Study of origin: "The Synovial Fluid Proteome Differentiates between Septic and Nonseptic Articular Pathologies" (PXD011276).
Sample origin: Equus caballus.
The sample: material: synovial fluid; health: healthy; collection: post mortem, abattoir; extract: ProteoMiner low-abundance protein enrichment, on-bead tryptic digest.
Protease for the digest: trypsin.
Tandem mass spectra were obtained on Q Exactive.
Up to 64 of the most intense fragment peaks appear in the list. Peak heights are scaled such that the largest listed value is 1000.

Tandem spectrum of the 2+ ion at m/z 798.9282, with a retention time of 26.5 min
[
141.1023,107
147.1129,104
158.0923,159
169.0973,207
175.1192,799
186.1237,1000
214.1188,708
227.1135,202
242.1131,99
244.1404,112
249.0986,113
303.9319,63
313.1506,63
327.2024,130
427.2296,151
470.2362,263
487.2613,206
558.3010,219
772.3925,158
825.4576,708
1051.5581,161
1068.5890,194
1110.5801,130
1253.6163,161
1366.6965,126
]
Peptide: NVLSDSRPAVAPGSAR (0.90)
Mods: none | Formula: C66H113N23O23 | Theoretical neutral mass: 1595.8380 Da | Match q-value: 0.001 | Protein's organism: Equus caballus | Order not fixed by the main ion series: N1-V2, S4-D5, S6-R7, P8-V10, P12-A15
Matched peaks: 175.1192 [y1+] | 487.2613 [y5+] | 558.3010 [y6+] | 825.4576 [y9+] | 1068.5890 [y11+] | 214.1188 [b2+] | 327.2024 [b3+] | 772.3925 [b7+] | 1110.5801 [b11+] | 158.0923 [y1-NH3+] | 470.2362 [y5-NH3+] | 1051.5581 [y11-NH3+] | 1253.6163 [y13-NH3+] | 1366.6965 [y14-NH3+] | 186.1237 [a2+] | 141.1023 [internal PA-CO] | 169.0973 [internal PA] | 242.1131 [internal PGS] | 244.1404 [internal SR] | 313.1506 [internal APGS]